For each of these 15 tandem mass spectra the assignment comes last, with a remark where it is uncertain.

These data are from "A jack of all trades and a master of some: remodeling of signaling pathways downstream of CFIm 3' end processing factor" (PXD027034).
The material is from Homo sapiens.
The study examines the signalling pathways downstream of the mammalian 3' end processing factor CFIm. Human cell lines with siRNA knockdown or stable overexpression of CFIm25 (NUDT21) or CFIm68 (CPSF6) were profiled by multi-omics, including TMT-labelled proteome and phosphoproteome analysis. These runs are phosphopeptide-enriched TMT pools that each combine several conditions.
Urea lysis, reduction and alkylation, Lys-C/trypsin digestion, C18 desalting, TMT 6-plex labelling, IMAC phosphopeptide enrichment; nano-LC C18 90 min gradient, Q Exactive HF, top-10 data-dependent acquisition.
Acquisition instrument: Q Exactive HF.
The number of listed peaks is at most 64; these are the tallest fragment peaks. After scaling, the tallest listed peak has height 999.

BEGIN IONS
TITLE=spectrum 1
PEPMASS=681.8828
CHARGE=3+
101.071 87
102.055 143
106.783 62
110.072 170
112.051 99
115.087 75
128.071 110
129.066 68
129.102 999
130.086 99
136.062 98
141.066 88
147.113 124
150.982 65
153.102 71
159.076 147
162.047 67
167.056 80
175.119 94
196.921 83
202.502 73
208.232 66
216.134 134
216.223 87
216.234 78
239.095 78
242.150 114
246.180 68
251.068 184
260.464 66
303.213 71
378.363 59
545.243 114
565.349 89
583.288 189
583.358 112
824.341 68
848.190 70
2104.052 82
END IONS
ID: no confident match

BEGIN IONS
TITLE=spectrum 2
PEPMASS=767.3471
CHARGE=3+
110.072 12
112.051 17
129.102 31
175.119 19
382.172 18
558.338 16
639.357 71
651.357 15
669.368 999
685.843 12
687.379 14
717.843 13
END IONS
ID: unknown

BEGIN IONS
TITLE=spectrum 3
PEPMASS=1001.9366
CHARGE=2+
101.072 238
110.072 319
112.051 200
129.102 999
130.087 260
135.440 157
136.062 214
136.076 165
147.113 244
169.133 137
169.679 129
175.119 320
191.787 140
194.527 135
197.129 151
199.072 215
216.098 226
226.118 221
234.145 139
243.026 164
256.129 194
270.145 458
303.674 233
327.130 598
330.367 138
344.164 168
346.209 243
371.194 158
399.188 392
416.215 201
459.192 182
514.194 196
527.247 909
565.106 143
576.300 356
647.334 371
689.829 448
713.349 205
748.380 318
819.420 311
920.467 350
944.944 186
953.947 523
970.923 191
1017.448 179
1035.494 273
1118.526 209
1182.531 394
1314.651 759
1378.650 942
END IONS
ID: S(+79.97)LSEQPVM(+15.99)DTATATEQAK 50%; SLS(+79.97)EQPVM(+15.99)DTATATEQAK 50%
Protein match: Negative elongation factor E (NELFE, P18615)
Ion assignments for the first candidate:
- 101.072: immonium Q
- 129.102: y1-H2O
- 130.087: y1-NH3
- 147.113: y1
- 169.133: int. PV-CO
- 197.129: int. PV
- 226.118: int. QP
- 270.145: b3-H3PO4
- 344.164: int. PVM(+15.99)
- 346.209: y3
- 399.188: b4-H3PO4
- 459.192: int. PVM(+15.99)D
- 527.247: b5-H3PO4
- 576.300: y5
- 647.334: y6
- 689.829: y13++
- 748.380: y7
- 819.420: y8
- 920.467: y9
- 1035.494: y10
- 1118.526: y11-CH4SO
- 1182.531: y11
- 1314.651: y13-CH4SO
- 1378.650: y13

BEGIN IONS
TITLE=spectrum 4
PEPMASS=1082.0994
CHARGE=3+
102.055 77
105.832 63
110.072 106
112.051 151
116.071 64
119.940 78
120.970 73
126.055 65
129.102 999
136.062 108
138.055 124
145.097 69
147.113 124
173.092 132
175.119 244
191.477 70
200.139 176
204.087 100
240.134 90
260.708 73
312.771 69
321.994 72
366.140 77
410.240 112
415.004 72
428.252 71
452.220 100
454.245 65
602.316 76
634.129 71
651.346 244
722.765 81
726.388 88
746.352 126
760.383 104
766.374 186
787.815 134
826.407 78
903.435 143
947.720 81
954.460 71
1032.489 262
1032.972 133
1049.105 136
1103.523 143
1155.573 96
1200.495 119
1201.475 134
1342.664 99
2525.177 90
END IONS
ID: no peptide assigned

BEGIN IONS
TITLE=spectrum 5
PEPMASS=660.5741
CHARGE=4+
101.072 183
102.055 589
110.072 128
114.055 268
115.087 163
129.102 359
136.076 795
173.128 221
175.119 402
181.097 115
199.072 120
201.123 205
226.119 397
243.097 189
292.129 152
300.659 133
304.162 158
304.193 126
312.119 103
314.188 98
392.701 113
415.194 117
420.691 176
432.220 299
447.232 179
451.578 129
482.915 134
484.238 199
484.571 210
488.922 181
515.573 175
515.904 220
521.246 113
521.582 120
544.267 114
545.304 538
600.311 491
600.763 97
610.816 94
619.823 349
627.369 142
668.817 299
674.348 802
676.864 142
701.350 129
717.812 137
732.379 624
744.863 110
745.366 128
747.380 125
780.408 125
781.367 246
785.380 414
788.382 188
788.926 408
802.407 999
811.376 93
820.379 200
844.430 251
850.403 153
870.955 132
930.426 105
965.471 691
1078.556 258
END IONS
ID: not identified

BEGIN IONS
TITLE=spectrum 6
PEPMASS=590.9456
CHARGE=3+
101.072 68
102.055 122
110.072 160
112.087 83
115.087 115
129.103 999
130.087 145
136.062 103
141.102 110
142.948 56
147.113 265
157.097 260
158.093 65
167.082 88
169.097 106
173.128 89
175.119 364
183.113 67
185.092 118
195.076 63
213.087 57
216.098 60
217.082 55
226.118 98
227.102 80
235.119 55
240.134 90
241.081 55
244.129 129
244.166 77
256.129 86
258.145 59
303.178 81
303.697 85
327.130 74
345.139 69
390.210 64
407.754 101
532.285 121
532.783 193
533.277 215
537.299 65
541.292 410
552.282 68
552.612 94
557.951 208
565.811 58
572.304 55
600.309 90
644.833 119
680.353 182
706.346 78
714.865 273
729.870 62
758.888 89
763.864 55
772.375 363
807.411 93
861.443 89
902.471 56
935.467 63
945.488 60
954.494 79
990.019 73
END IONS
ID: unknown

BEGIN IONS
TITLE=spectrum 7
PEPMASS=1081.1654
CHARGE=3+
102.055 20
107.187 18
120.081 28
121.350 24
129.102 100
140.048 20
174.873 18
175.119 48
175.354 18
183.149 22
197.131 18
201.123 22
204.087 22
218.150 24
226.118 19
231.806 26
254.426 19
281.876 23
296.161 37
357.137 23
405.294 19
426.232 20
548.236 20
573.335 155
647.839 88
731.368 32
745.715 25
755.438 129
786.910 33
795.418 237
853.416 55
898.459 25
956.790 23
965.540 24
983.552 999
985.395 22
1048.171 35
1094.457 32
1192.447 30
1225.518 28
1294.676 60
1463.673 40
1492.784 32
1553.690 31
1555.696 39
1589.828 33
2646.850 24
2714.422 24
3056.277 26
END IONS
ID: no peptide assigned

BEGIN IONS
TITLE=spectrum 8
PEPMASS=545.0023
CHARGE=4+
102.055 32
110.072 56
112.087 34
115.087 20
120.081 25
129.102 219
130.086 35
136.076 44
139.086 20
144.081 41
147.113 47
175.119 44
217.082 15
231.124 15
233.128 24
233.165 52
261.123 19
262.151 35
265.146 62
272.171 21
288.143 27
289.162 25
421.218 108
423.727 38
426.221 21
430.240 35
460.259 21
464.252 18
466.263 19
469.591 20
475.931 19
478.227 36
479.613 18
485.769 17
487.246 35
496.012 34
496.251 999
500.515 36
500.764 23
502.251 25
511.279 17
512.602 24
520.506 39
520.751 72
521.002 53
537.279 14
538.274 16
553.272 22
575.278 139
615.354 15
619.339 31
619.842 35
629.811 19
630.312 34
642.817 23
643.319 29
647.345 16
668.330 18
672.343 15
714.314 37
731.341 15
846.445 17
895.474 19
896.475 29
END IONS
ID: not identified

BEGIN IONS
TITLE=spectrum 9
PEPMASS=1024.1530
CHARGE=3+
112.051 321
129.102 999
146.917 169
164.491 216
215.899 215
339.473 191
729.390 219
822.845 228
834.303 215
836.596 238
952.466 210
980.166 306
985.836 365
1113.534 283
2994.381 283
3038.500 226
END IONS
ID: none found

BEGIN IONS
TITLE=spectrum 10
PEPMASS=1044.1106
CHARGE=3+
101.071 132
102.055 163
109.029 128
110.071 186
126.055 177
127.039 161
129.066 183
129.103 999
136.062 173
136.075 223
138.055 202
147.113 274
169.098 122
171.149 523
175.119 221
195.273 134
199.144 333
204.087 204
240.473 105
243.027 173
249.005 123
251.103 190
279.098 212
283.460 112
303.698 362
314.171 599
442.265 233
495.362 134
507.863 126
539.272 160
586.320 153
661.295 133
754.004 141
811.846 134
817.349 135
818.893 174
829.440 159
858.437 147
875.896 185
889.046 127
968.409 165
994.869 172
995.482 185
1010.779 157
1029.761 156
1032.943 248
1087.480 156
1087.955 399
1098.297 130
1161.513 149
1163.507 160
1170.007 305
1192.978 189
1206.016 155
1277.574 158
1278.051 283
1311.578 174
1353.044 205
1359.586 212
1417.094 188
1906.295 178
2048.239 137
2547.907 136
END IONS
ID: unidentified

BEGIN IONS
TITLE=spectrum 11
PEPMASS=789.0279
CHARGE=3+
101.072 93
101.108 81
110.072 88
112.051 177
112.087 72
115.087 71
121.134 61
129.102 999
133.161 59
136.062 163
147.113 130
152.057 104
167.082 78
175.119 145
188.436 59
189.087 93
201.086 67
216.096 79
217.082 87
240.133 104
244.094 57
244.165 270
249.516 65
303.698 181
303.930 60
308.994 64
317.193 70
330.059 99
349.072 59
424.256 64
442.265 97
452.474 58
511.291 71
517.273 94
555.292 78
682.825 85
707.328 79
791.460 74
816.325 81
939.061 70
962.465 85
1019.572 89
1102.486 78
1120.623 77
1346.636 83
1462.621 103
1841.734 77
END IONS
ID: no peptide assigned

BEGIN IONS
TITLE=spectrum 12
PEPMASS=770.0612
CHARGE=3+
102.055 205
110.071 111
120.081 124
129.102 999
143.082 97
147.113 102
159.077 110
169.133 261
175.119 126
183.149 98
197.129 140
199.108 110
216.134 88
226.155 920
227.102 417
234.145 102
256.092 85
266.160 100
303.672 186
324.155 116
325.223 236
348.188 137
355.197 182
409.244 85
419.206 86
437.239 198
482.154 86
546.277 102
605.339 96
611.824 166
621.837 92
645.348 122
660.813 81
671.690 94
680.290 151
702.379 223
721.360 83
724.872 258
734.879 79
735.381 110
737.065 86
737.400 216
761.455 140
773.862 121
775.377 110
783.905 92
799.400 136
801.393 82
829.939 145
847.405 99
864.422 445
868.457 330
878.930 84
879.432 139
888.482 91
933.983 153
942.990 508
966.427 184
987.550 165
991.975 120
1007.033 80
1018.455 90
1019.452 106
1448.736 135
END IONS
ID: unknown

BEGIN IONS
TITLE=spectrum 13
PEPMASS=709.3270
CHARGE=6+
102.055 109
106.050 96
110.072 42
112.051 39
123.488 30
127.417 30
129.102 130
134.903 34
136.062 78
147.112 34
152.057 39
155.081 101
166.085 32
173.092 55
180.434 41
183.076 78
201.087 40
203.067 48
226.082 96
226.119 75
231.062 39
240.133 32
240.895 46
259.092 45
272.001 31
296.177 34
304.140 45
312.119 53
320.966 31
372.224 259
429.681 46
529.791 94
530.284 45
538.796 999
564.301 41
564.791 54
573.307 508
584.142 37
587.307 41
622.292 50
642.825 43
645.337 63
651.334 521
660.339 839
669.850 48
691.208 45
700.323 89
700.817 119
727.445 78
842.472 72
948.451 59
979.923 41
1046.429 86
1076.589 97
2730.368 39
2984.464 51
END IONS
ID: none found

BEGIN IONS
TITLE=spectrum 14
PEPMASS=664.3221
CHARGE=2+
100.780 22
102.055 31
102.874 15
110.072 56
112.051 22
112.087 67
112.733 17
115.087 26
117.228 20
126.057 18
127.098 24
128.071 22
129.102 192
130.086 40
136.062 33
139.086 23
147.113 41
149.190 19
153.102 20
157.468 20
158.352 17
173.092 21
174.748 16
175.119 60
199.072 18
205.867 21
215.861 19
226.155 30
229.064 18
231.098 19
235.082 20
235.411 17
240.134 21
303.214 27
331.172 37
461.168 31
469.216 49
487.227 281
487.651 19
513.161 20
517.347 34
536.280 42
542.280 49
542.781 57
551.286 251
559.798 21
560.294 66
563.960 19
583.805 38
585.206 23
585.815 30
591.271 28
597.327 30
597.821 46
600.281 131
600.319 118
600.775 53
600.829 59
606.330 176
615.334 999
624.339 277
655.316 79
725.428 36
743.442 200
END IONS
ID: no peptide assigned

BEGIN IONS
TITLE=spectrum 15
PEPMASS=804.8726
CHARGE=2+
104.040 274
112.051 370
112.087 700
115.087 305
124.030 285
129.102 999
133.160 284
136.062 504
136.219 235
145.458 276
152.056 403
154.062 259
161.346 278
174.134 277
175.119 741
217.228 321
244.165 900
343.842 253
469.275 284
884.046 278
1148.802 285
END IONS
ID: unknown